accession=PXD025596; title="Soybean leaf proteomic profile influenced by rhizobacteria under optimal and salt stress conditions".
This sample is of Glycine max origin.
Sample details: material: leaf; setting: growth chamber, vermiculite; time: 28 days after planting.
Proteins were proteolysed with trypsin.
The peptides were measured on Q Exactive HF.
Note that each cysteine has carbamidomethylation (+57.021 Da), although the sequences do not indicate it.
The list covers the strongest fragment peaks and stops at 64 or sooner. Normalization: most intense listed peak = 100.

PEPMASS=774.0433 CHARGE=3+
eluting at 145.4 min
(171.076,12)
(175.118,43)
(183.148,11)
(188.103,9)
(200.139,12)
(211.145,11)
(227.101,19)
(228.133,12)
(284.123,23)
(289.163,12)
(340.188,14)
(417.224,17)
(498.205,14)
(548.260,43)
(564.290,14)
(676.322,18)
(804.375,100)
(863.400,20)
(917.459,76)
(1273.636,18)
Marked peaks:
175.12	y1 +R
289.16	y2 +N
417.22	y3 +Q
548.26	y4 +M
676.32	y5 +Q
804.38	y6 +Q
917.46	y7 +L
564.29	y9-NH3++
188.10	a2
200.14	internal-VQ-CO
228.13	internal-VQ
284.12	internal-PAD
Best hit: QSPADMTAFVQNLLQQMQNR
Confidence: highly likely
PTMs: none; Calculated mass: 2319.1100 Da; Precursor mass error: -0.8 ppm; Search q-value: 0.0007; Observed mass: 2319.108 Da